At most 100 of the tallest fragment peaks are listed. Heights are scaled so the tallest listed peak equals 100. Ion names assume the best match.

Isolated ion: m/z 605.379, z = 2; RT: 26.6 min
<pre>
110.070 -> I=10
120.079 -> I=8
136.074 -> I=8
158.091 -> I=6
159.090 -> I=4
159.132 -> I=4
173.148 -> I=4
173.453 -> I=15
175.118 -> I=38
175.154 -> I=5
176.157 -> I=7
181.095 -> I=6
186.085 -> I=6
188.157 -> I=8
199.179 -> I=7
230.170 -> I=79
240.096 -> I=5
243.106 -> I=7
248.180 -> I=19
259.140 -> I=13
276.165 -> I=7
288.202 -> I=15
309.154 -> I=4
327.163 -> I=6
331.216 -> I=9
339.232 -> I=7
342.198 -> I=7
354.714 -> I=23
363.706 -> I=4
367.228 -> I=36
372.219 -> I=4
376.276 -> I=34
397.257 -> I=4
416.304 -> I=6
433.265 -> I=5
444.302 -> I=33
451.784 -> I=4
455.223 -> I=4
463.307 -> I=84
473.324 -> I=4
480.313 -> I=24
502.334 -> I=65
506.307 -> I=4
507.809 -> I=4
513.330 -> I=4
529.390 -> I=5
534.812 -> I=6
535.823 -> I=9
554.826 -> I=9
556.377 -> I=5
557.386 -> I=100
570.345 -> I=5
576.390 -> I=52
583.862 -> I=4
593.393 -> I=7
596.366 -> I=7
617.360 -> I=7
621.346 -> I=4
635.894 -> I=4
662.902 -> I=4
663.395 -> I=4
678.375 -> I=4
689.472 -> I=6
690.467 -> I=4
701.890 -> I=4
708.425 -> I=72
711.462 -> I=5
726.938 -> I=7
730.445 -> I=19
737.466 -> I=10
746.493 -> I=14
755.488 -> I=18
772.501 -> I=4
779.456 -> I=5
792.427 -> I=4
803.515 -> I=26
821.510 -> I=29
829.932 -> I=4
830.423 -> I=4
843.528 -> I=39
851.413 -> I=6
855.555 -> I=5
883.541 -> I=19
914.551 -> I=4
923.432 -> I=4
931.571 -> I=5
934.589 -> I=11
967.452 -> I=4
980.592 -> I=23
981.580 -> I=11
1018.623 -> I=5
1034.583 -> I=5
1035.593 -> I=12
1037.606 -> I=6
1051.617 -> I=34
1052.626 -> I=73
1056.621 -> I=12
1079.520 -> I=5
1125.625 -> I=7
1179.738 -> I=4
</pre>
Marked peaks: immonium H at 110.07, y1-NH3 at 158.09, y1 at 175.12, tag ion at 230.17, y2-NH3 at 259.14, y2 at 276.17, a1 at 339.23, b4++ at 354.71, b1 at 367.23, b2 at 480.31, y4 at 502.33, b3 at 593.39, y5 at 617.36, b4 at 708.43, y6 at 730.45, b5 at 821.51, y7 at 843.53, b6 at 934.59
Possible sequences:
1. (+229.16)-HILDLITR (secure)
Formula: C52[13C]4H97N14[15N]O14; Intensity explained: 34%

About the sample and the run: The sample derives from Arabidopsis thaliana. Conditions of this sample: material: seedling. The digesting enzyme was trypsin. For these measurements the instrument was Q Exactive and fragmentation was done by HCD.